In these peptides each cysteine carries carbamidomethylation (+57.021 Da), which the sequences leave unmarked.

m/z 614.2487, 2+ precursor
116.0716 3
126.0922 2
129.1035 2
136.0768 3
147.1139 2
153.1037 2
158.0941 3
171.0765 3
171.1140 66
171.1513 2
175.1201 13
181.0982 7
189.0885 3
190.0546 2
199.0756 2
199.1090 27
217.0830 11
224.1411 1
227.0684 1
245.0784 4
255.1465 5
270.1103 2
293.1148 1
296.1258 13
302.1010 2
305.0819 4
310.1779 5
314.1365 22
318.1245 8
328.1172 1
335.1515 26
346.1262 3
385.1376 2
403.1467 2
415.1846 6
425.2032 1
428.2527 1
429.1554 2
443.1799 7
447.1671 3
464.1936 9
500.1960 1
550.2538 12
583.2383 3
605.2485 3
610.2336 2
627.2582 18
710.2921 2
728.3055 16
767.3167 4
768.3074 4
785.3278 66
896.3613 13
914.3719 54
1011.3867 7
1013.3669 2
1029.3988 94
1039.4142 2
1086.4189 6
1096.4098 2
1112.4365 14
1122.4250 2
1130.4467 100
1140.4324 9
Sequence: PTDEGTYECR - 99%
Monoisotopic mass: 1226.4874 Da
Precursor error: -3.7 ppm
Explained intensity: 89%
Cleavages seen: 9 of 9
Protein's organism: Homo sapiens
Measured neutral mass: 1226.483 Da
Order not fixed by the main ion series: none
Peak assignments: y9+ = 1130.45 | y8+ = 1029.40 | a2+ = 171.11 | y6+ = 785.33 | y7+ = 914.37 | b2+ = 199.11 | y2+ = 335.15 | b3+ = 314.14 | y4+ = 627.26 | y5+ = 728.31 | y9-H2O+ = 1112.44 | b3-H2O+ = 296.13 | y1+ = 175.12 | y7-H2O+ = 896.36 | internal TD = 217.08 | y3+ = 464.19 | y2-NH3+ = 318.12 | b4+ = 443.18 | b2-H2O+ = 181.10 | y8-H2O+ = 1011.39 | a4+ = 415.18 | internal DE = 245.08 | y6-H2O+ = 767.32 | y6-NH3+ = 768.31 | b6-H2O+ = 583.24 | internal TD-CO = 189.09 | internal TDE = 346.13 | precursor-H2O++ = 605.25 | immonium Y = 136.08 | y1-NH3+ = 158.09 | y3-NH3+ = 447.17 | y4-NH3+ = 610.23 | internal TDEG = 403.15 | internal DEG = 302.10 | y5-H2O+ = 710.29 | b5+ = 500.20 | internal DE-H2O = 227.07 | internal TDE-H2O = 328.12 | internal YE = 293.11

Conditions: Sample origin: Homo sapiens. Sample details: strain: LNCaP; material: cells; health: prostate cancer; genotype: overexpression of 3xFlag-VSTM2L; treatment: anti-Flag pull-down of VSTM2L; extract: anti-Flag immunoprecipitate, gel bands. For digestion, trypsin was used. Spectra from Q Exactive HF, fragmentation method HCD.